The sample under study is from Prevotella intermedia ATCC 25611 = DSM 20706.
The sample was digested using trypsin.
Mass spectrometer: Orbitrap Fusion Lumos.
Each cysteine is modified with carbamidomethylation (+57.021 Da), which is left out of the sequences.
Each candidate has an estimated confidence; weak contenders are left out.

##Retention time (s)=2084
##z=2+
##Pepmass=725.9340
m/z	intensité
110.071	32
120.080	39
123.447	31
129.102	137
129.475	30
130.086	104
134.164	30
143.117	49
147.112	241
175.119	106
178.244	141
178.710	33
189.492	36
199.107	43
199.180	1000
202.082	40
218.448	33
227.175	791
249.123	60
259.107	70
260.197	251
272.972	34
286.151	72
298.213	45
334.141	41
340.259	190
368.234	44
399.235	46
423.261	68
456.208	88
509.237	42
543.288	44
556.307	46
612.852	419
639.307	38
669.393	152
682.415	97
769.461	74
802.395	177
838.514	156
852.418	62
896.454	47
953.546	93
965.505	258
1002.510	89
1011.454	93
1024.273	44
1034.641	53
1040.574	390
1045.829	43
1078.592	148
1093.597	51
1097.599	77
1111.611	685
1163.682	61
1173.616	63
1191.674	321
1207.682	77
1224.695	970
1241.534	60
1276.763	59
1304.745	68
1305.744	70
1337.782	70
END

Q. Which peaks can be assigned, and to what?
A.
* 147.112 = y(1) +K
* 260.197 = y(2) +L
* 682.415 = y(6)
* 838.514 = y(7) +R
* 953.546 = y(8) +D
* 1040.574 = y(9) +S
* 1111.611 = y(10) +A
* 556.307 = y(10)++
* 1224.695 = y(11) +L
* 612.852 = y(11)++
* 1337.782 = y(12) +I
* 669.393 = y(12)++
* 227.175 = b(2) +II
* 340.259 = b(3) +L
* 769.461 = b(7)
* 1191.674 = b(11)
* 129.102 = y(1)-H2O
* 130.086 = y(1)-NH3
* 1093.597 = y(10)-H2O
* 199.180 = a(2)
* 1163.682 = a(11)
* 298.213 = ILA internal

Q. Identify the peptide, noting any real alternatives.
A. IILASDRPPVELK
Conf.: very strong, 99%